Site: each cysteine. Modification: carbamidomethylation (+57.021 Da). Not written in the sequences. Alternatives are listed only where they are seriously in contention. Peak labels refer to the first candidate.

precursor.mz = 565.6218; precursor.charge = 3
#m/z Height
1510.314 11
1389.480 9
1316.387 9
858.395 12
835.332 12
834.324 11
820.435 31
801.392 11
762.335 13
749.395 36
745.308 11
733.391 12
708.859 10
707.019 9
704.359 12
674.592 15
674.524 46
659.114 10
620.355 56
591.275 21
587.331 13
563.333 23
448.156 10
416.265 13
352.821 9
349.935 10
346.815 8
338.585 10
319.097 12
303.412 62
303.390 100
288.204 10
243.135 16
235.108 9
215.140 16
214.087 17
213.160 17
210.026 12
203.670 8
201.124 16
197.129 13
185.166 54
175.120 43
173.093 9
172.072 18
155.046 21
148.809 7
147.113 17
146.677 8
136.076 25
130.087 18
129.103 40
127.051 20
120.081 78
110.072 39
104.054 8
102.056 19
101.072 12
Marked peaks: 175.12 [y1] | 288.20 [y2] | 416.27 [y3] | 563.33 [y4] | 620.36 [y5] | 749.40 [y6] | 820.44 [y7] | 172.07 [b2] | 762.34 [b8] | 155.05 [b2-NH3] | 745.31 [b8-NH3] | 858.40 [b9-NH3] | 591.28 [internal PPHMGA] | 101.07 [imm(Q)] | 102.06 [imm(E)] | 104.05 [imm(M)] | 110.07 [imm(H)] | 120.08 [imm(F)]
Match: GNPPHMGAIAEGFQIR (confidence 0.99)
Calculated monoisotopic mass: 1693.8359 Da; Bond coverage: 9 of 15; Residues the ladder does not order: G1-N2, P3-A8

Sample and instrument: Species: Drosophila melanogaster. Cleaved with trypsin. How were the ions fragmented? By HCD.